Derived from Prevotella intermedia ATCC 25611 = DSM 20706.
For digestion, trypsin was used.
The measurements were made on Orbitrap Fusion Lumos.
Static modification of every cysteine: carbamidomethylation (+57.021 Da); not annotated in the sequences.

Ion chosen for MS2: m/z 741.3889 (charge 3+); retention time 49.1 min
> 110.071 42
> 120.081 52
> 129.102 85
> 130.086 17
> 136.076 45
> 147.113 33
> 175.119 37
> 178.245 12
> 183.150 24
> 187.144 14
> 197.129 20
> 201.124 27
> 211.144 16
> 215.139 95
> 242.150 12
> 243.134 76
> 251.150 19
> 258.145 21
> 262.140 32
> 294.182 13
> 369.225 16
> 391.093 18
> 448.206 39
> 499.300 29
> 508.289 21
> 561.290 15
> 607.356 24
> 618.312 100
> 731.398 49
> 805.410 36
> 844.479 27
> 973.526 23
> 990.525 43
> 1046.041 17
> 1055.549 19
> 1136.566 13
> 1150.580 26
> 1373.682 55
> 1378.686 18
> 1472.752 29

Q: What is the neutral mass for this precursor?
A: Neutral mass = 3 × (m/z − 1.00728) = 2221.145 Da.

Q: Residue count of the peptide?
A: Length: 21 residues.

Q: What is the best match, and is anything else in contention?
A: IETGVIHVGDEVELLGLGEDK, 0.99

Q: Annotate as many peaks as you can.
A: {"y1 +K": 147.113, "y2 +D": 262.140, "y4 +GE": 448.206, "y5 +L": 561.290, "y6 +G": 618.312, "y7 +L": 731.398, "y8 +L": 844.479, "y9 +E": 973.526, "y13": 1373.682, "y14 +V": 1472.752, "y15²⁺ +H": 805.410, "y19²⁺": 990.525, "b2 +IE": 243.134, "b11": 1150.580, "b13 +VE": 1378.686, "y1-H2O": 129.102, "y1-NH3": 130.086, "y20-H2O²⁺": 1046.041, "a2": 215.139, "IH internal": 251.150, "TGV internal": 258.145, "imm H": 110.071}

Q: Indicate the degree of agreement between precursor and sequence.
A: Since the calculated m/z is 741.3899, the error works out to -1.3 ppm.

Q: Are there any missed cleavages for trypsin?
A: There are none.